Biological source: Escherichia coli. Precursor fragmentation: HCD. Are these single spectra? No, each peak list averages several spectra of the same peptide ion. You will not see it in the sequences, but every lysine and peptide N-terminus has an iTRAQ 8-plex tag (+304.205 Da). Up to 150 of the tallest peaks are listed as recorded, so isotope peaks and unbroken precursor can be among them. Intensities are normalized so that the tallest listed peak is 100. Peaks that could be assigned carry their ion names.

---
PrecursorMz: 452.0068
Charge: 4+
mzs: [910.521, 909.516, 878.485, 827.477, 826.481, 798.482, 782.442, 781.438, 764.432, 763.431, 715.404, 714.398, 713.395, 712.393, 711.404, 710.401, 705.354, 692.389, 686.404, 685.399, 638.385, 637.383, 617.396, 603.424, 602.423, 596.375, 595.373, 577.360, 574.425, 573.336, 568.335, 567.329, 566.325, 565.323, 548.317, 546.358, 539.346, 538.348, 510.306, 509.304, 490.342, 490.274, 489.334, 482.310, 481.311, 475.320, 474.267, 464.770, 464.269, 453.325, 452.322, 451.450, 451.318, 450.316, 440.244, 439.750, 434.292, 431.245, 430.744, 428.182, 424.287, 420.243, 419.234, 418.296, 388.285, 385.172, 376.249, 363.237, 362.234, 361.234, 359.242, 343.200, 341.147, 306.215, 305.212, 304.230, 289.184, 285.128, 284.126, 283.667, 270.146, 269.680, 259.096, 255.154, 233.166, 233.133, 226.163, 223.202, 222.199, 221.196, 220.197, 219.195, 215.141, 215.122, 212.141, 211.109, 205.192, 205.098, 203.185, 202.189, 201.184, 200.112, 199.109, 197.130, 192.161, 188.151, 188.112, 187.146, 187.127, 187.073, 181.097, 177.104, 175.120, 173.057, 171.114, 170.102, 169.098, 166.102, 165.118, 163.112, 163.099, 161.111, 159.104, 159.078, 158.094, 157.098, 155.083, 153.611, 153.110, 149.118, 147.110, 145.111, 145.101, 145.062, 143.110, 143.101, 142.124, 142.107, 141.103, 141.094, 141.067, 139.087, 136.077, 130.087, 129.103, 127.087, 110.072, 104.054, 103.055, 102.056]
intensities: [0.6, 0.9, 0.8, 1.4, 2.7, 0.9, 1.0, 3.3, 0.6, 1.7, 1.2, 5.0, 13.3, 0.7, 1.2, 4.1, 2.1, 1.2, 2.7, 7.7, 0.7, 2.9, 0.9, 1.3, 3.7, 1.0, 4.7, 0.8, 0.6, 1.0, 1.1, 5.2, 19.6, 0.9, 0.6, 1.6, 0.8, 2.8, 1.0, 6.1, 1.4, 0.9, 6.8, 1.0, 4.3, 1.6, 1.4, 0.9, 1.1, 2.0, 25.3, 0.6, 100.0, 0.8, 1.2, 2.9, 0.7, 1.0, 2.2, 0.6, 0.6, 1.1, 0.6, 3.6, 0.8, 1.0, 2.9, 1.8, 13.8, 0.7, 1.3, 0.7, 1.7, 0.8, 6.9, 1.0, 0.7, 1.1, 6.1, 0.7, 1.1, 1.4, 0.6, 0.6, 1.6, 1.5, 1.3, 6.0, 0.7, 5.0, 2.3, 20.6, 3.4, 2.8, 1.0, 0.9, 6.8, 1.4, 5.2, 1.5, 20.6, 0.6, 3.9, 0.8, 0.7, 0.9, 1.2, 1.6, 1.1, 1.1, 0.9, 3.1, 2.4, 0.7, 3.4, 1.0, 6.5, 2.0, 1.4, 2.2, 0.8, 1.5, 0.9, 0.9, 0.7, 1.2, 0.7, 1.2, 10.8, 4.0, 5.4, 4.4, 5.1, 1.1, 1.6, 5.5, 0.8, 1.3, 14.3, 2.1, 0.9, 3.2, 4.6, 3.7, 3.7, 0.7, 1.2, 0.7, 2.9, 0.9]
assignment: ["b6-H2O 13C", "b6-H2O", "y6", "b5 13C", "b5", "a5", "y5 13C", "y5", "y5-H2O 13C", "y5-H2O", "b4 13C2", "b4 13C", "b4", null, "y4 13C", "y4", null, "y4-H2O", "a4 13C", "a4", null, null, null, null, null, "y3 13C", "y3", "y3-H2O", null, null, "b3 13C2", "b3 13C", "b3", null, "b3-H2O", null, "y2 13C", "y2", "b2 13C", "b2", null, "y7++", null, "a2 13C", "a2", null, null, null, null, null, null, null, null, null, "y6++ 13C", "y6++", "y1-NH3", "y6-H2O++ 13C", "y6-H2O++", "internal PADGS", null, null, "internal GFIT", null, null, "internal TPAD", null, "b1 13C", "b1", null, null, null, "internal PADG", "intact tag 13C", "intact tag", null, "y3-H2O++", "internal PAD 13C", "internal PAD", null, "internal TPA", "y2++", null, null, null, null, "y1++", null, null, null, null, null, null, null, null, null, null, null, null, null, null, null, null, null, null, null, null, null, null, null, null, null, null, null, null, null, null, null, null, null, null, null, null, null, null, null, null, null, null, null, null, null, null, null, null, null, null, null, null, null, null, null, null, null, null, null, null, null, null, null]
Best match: GFGFITPADGSK [0.99]
Explained intensity: 28% | Cleavages seen: 11 of 11 | Source protein: Cold shock-like protein CspC (cspC, P0A9Y6) | Protein positions: 16-27 | Organism: Escherichia coli